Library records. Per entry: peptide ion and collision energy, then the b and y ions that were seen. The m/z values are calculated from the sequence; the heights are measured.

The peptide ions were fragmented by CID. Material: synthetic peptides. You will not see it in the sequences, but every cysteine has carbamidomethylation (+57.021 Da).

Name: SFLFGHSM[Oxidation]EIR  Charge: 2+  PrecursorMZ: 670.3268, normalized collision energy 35
- 845.393; 100.0 <y(7)>
- 553.277; 96.3 <y(9)++>
- 496.735; 81.5 <y(8)++>
- 992.462; 66.7 <y(8)>
- 1052.451; 51.9 <b(9)>
- 288.203; 48.1 <y(2)>
- 651.313; 48.1 <y(5)>
- 788.372; 44.4 <y(6)>
- 348.192; 40.7 <b(3)>
- 689.341; 25.9 <b(6)>
- 235.108; 22.2 <b(2)>
- 394.690; 14.8 <y(6)++>
- 564.281; 14.8 <y(4)>
- 1165.535; 14.8 <b(10)>
- 423.200; 11.1 <y(7)++>
- 626.811; 11.1 <y(10)++>
- 1105.546; 11.1 <y(9)>
- 495.260; 7.4 <b(4)>
- 776.373; 7.4 <b(7)>
- 417.246; 3.7 <y(3)>
- 552.282; 3.7 <b(5)>

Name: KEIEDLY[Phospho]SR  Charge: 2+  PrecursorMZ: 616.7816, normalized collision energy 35
- 975.418; 100.0 <y(7)>
- 733.292; 86.0 <y(5)>
- 505.181; 44.0 <y(3)>
- 862.334; 39.0 <y(6)>
- 1104.461; 35.0 <y(8)>
- 371.229; 19.0 <b(3)>
- 500.271; 17.0 <b(4)>
- 258.145; 15.0 <b(2)>
- 728.383; 14.0 <b(6)>
- 262.151; 11.0 <y(2)>
- 971.412; 7.0 <b(7)>
- 1058.444; 3.0 <b(8)>
- 486.210; 2.0 <b(7)++>
- 488.213; 2.0 <y(7)++>
- 552.734; 2.0 <y(8)++>

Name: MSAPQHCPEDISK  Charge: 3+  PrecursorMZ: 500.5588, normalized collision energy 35
- 684.814; 100.0 <y(12)++>
- 641.298; 55.0 <y(11)++>
- 605.780; 49.0 <y(10)++>
- 219.080; 6.0 <b(2)>
- 688.351; 6.0 <y(6)>
- 406.663; 4.0 <b(7)++>
- 290.117; 3.0 <b(3)>
- 347.229; 3.0 <y(3)>
- 493.224; 3.0 <y(8)++>
- 577.224; 3.0 <b(10)++>
- 424.695; 2.0 <y(7)++>
- 848.382; 2.0 <y(7)>
- 344.679; 1.0 <y(6)++>
- 677.282; 1.0 <b(12)++>

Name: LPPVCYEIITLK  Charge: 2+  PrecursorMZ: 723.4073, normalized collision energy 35
- 666.865; 100.0 <y(11)++>
- 1235.670; 50.0 <y(10)>
- 618.339; 37.0 <y(10)++>
- 1039.549; 10.0 <y(8)>
- 879.519; 4.0 <y(7)>
- 1085.570; 3.0 <b(9)>
- 1138.618; 3.0 <y(9)>
- 211.144; 2.0 <b(2)>
- 361.245; 2.0 <y(3)>
- 407.265; 2.0 <b(4)>
- 474.329; 2.0 <y(4)>
- 587.413; 2.0 <y(5)>
- 972.486; 2.0 <b(8)>
- 567.296; 1.0 <b(5)>
- 716.455; 1.0 <y(6)>

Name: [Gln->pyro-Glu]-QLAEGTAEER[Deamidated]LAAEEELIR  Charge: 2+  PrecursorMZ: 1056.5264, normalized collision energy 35
- 930.489; 100.0 <y(8)>
- 859.452; 85.0 <y(7)>
- 788.415; 63.0 <y(6)>
- 1182.564; 47.0 <b(11)>
- 659.372; 45.0 <y(5)>
- 1253.601; 44.0 <b(12)>
- 1324.638; 42.0 <b(13)>
- 600.833; 33.0 <y(10)++>
- 912.395; 32.0 <b(9)>
- 1200.658; 29.0 <y(10)>
- 1043.573; 28.0 <y(9)>
- 908.950; 24.0 <y(16)++>
- 1458.743; 24.0 <y(12)>
- 1937.934; 21.0 <b(18)>
- 1453.681; 19.0 <b(14)>
- 1329.701; 18.0 <y(11)>
- 1529.781; 17.0 <y(13)>
- 401.287; 16.0 <y(3)>
- 912.929; 16.0 <b(17)++>
- 944.468; 15.0 <y(17)++>
- 530.330; 13.0 <y(4)>
- 783.352; 13.0 <b(8)>
- 583.272; 11.0 <b(6)>
- 1711.766; 7.0 <b(16)>
- 425.203; 6.0 <b(4)>
- 654.309; 6.0 <b(7)>
- 1001.010; 6.0 <y(18)++>
- 844.429; 4.0 <y(15)++>
- 969.471; 4.0 <b(18)++>
- 1069.480; 4.0 <b(10)>
- 1824.850; 3.0 <b(17)>
- 522.290; 2.0 <y(9)++>
- 729.875; 2.0 <y(12)++>
- 765.394; 2.0 <y(13)++>
- 1582.723; 2.0 <b(15)>

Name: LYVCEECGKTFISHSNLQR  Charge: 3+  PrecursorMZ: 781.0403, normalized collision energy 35
- 983.449; 100.0 <y(16)++>
- 1032.983; 100.0 <y(17)++>
- 841.427; 34.7 <y(7)>
- 903.434; 30.5 <y(15)++>
- 838.912; 27.4 <y(14)++>
- 754.395; 26.3 <y(6)>
- 617.337; 23.2 <y(5)>
- 750.847; 23.2 <b(12)++>
- 694.376; 17.9 <y(12)++>
- 954.512; 14.7 <y(8)>
- 774.391; 11.6 <y(13)++>
- 277.155; 10.5 <b(2)>
- 1114.515; 9.5 <y(18)++>
- 906.408; 8.4 <b(15)++>
- 421.217; 6.3 <y(7)++>
- 530.305; 6.3 <y(4)>
- 601.817; 6.3 <y(10)++>
- 665.296; 6.3 <b(5)>
- 862.892; 6.3 <b(14)++>
- 1387.602; 6.3 <b(11)>
- 620.770; 5.3 <b(10)++>
- 1084.001; 5.3 <b(18)++>
- 1101.580; 5.3 <y(9)>
- 376.223; 4.2 <b(3)>
- 377.701; 4.2 <y(6)++>
- 794.339; 4.2 <b(6)>
- 963.430; 4.2 <b(16)++>
- 1139.486; 4.2 <b(9)>
- 416.262; 3.2 <y(3)>
- 477.759; 3.2 <y(8)++>
- 536.254; 3.2 <b(4)>
- 551.294; 3.2 <y(9)++>
- 1011.391; 3.2 <b(8)>
- 1202.628; 3.2 <y(10)>
- 1240.534; 3.2 <b(10)>
- 1500.686; 3.2 <b(12)>
- 303.178; 2.1 <y(2)>
- 570.247; 2.1 <b(9)++>
- 1019.972; 2.1 <b(17)++>
- 1587.718; 2.1 <b(13)>

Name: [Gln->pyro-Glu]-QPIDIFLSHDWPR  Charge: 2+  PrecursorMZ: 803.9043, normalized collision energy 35
- 437.203; 100.0 <b(4)>
- 458.251; 97.0 <y(3)>
- 1057.521; 96.0 <y(8)>
- 585.806; 77.0 <y(9)++>
- 550.287; 75.0 <b(5)>
- 1149.557; 73.0 <b(10)>
- 797.369; 68.0 <y(6)>
- 910.453; 68.0 <y(7)>
- 710.337; 49.0 <y(5)>
- 697.356; 41.0 <b(6)>
- 573.278; 28.0 <y(4)>
- 1335.637; 25.0 <b(11)>
- 643.320; 23.0 <y(10)++>
- 272.172; 17.0 <y(2)>
- 529.264; 12.0 <y(8)++>
- 699.862; 9.0 <y(11)++>
- 1034.531; 8.0 <b(9)>
- 1170.605; 8.0 <y(9)>
- 455.730; 6.0 <y(7)++>
- 897.472; 6.0 <b(8)>
- 748.388; 5.0 <y(12)++>
- 575.282; 4.0 <b(10)++>
- 322.176; 3.0 <b(3)>
- 399.188; 3.0 <y(6)++>
- 810.440; 3.0 <b(7)>
- 1285.632; 3.0 <y(10)>
- 668.322; 2.0 <b(11)++>
- 1432.690; 2.0 <b(12)>
- 517.769; 1.0 <b(9)++>
- 1398.716; 1.0 <y(11)>

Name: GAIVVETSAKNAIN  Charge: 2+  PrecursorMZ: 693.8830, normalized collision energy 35
- 571.314; 100.0 <b(12)++>
- 627.856; 74.0 <b(13)++>
- 1141.621; 65.0 <b(12)>
- 1254.705; 27.0 <b(13)>
- 947.479; 26.0 <y(9)>
- 1046.548; 20.0 <y(10)>
- 559.320; 19.0 <y(5)>
- 569.329; 18.0 <b(6)>
- 818.437; 18.0 <y(8)>
- 630.357; 17.0 <y(6)>
- 717.389; 15.0 <y(7)>
- 535.796; 14.0 <b(11)++>
- 828.446; 13.0 <b(9)>
- 341.218; 12.0 <b(4)>
- 670.377; 12.0 <b(7)>
- 956.541; 12.0 <b(10)>
- 440.287; 11.0 <b(5)>
- 1070.584; 8.0 <b(11)>
- 246.145; 7.0 <y(2)>
- 665.372; 7.0 <y(13)++>
- 757.409; 5.0 <b(8)>
- 431.225; 4.0 <y(4)>
- 242.150; 3.0 <b(3)>
- 317.182; 3.0 <y(3)>
- 409.722; 2.0 <y(8)++>
- 523.777; 2.0 <y(10)++>
- 573.312; 2.0 <y(11)++>
- 1145.616; 2.0 <y(11)>
- 474.243; 1.0 <y(9)++>

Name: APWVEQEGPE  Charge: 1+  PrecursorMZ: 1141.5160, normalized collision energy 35
- 840.389; 100.0 <b(7)>
- 897.410; 95.0 <b(8)>
- 711.346; 38.0 <b(6)>
- 994.463; 32.0 <b(9)>
- 583.287; 20.0 <b(5)>
- 973.426; 19.0 <y(8)>
- 787.347; 13.0 <y(7)>
- 454.245; 10.0 <b(4)>
- 559.236; 10.0 <y(5)>
- 688.278; 7.0 <y(6)>
- 1070.479; 6.0 <y(9)>
- 355.176; 5.0 <b(3)>
- 431.177; 3.0 <y(4)>

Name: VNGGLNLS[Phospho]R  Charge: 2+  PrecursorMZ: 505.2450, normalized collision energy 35
- 455.711; 100.0 <y(8)++>
- 796.371; 8.0 <y(7)>
- 214.119; 4.0 <b(2)>
- 569.244; 4.0 <y(4)>
- 342.117; 3.0 <y(2)>
- 441.246; 3.0 <b(5)>
- 682.328; 2.0 <y(5)>
- 739.350; 2.0 <y(6)>
- 175.119; 1.0 <y(1)>
- 271.140; 1.0 <b(3)>
- 398.689; 1.0 <y(7)++>

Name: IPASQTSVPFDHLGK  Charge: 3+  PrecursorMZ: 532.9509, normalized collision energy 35
- 407.216; 100.0 <y(7)++>
- 813.425; 50.0 <y(7)>
- 742.381; 35.0 <y(14)++>
- 693.854; 22.0 <y(13)++>
- 784.420; 17.0 <b(8)>
- 685.352; 12.0 <b(7)>
- 456.751; 5.0 <y(8)++>
- 716.373; 5.0 <y(6)>
- 569.304; 4.0 <y(5)>
- 497.272; 3.0 <b(5)>
- 500.267; 3.0 <y(9)++>
- 658.336; 3.0 <y(12)++>
- 211.144; 2.0 <b(2)>
- 454.277; 2.0 <y(4)>
- 598.320; 2.0 <b(6)>
- 640.817; 2.0 <b(12)++>
- 697.359; 2.0 <b(13)++>
- 317.218; 1.0 <y(3)>
- 369.213; 1.0 <b(4)>
- 725.870; 1.0 <b(14)++>
- 912.494; 1.0 <y(8)>

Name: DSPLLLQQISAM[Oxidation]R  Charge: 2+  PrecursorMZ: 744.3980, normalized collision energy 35
- 643.368; 100.0 <y(11)++>
- 480.223; 79.0 <y(4)>
- 1008.572; 65.0 <b(9)>
- 849.425; 49.0 <y(7)>
- 962.509; 46.0 <y(8)>
- 393.191; 30.0 <y(3)>
- 721.366; 29.0 <y(6)>
- 639.371; 26.0 <b(6)>
- 1095.604; 25.0 <b(10)>
- 593.308; 24.0 <y(5)>
- 526.287; 22.0 <b(5)>
- 1075.593; 17.0 <y(9)>
- 895.488; 16.0 <b(8)>
- 413.203; 10.0 <b(4)>
- 322.154; 8.0 <y(2)>
- 767.430; 8.0 <b(7)>
- 594.842; 7.0 <y(10)++>
- 1313.677; 7.0 <b(12)>
- 1166.642; 5.0 <b(11)>
- 686.884; 4.0 <y(12)++>
- 538.300; 1.0 <y(9)++>

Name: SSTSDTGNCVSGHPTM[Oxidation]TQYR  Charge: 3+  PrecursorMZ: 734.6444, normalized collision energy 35
- 963.907; 100.0 <y(17)++>
- 812.354; 90.5 <y(14)++>
- 862.878; 83.0 <y(15)++>
- 920.391; 77.3 <y(16)++>
- 1014.431; 41.5 <y(18)++>
- 597.272; 26.4 <y(10)++>
- 783.843; 26.4 <y(13)++>
- 726.822; 18.9 <y(12)++>
- 646.806; 17.0 <y(11)++>
- 714.324; 13.2 <y(5)>
- 553.756; 11.3 <y(9)++>
- 912.424; 11.3 <y(7)>
- 478.178; 9.4 <b(5)>
- 579.226; 9.4 <b(6)>
- 525.245; 5.7 <y(8)++>
- 456.716; 3.8 <y(7)++>
- 645.754; 3.8 <b(13)++>
- 1009.389; 3.8 <b(10)>
- 363.151; 1.9 <b(4)>
- 567.289; 1.9 <y(4)>
- 636.247; 1.9 <b(7)>
- 750.290; 1.9 <b(8)>
- 932.875; 1.9 <b(18)++>

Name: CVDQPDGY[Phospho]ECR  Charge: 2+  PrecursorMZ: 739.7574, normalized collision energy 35
- 976.323; 100.0 <y(7)>
- 707.222; 55.0 <y(4)>
- 764.243; 21.0 <y(5)>
- 503.192; 20.0 <b(4)>
- 1219.409; 19.0 <y(9)>
- 375.133; 10.0 <b(3)>
- 715.272; 10.0 <b(6)>
- 260.106; 7.0 <b(2)>
- 464.192; 7.0 <y(3)>
- 488.665; 7.0 <y(7)++>
- 772.293; 7.0 <b(7)>
- 610.208; 5.0 <y(9)++>
- 879.270; 4.0 <y(6)>
- 335.150; 3.0 <y(2)>
- 552.694; 3.0 <y(8)++>
- 1015.323; 3.0 <b(8)>
- 600.245; 2.0 <b(5)>
- 1104.382; 2.0 <y(8)>
- 1144.365; 2.0 <b(9)>
- 1304.396; 2.0 <b(10)>
- 440.139; 1.0 <y(6)++>